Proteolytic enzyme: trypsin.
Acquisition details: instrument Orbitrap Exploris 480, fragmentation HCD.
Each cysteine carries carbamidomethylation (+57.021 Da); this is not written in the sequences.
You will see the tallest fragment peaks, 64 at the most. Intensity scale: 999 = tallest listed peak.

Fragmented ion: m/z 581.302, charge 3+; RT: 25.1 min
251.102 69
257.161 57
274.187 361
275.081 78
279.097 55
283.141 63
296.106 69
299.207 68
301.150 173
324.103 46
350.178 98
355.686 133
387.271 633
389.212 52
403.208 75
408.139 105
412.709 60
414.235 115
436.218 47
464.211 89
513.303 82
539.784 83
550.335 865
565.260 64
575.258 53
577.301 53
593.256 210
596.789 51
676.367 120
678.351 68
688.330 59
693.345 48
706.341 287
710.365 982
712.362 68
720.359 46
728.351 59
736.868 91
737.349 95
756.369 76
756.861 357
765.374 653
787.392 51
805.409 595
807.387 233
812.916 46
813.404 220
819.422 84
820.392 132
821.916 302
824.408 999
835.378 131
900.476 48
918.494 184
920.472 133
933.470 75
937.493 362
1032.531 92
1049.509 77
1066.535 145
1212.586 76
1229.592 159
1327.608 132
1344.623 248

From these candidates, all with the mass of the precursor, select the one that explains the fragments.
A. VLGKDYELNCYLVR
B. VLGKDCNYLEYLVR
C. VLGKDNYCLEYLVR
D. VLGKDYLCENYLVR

A
b and y ions that find a matching peak: 21 for A, 11 for B, 10 for C and 12 for D.

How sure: 0.99
Peak identities:
y6: 824.408
y5: 710.365
y4: 550.335
y12++: 765.374
y3: 387.271
b7: 805.409
y7: 937.493
y2: 274.187
y12-NH3++: 756.861
y13++: 821.916
y10: 1344.623
y6-NH3: 807.387
y13-NH3++: 813.404
b8: 918.494
GKD internal: 301.150
y9: 1229.592
y8: 1066.535
y5++: 355.686
y7-NH3: 920.472
y10-NH3: 1327.608
b6: 676.367
LGKD internal: 414.235
DYE internal: 408.139
b9: 1032.531
y11++: 736.868
GKDY internal: 464.211
b5: 513.303
NC internal: 275.081
y8-NH3: 1049.509
y12-H2O++: 756.369
b7++: 403.208
CY-CO internal: 296.106
DY-CO internal: 251.102
LGK internal: 299.207
y6++: 412.709
y11-NH3++: 728.351
y2-NH3: 257.161
DY internal: 279.097
b10++: 596.789
b7-H2O: 787.392
b8-H2O: 900.476
y5-NH3: 693.345
y13-H2O++: 812.916
CY internal: 324.103